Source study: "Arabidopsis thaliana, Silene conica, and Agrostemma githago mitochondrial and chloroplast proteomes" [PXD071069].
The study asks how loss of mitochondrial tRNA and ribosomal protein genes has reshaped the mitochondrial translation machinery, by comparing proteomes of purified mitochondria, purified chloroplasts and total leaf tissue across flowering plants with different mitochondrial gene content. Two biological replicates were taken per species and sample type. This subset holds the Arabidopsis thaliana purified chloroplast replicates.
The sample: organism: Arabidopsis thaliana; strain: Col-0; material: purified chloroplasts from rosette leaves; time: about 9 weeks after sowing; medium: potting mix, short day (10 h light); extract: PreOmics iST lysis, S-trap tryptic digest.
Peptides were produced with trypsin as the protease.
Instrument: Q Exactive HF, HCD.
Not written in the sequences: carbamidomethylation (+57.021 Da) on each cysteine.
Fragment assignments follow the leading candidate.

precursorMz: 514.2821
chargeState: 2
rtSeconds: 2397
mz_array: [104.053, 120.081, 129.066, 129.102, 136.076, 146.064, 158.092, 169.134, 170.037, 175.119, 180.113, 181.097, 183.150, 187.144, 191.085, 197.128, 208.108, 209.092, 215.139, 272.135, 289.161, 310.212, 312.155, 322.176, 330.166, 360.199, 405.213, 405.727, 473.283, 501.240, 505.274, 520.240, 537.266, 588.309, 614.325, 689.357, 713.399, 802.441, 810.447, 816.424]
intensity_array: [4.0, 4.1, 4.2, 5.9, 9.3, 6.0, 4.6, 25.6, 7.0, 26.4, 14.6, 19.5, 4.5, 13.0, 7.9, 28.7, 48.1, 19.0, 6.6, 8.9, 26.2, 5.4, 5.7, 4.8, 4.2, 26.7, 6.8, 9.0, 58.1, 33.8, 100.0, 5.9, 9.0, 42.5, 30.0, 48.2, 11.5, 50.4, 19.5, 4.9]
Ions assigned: 158.09 y1-17, 175.12 y1, 187.14 int. LT-28, 197.13 int. LT-18, 208.11 b2-18, 209.09 b2-17, 215.14 int. LT, 272.14 y2-17, 289.16 y2, 312.16 int. LTD-18, 322.18 b3-17, 330.17 int. LTD, 360.20 y3, 473.28 y4, 505.27 precursor-18^2, 537.27 b5-18, 588.31 y5, 689.36 y6, 802.44 y7
Rank 1: QPLTDLANR
Assignment confidence: 99%
Mods: none
Precursor error: +3.7 ppm
Matched intensity: 69%
Cleavages seen: 7 of 8
Residues the ladder does not order: Q1-P2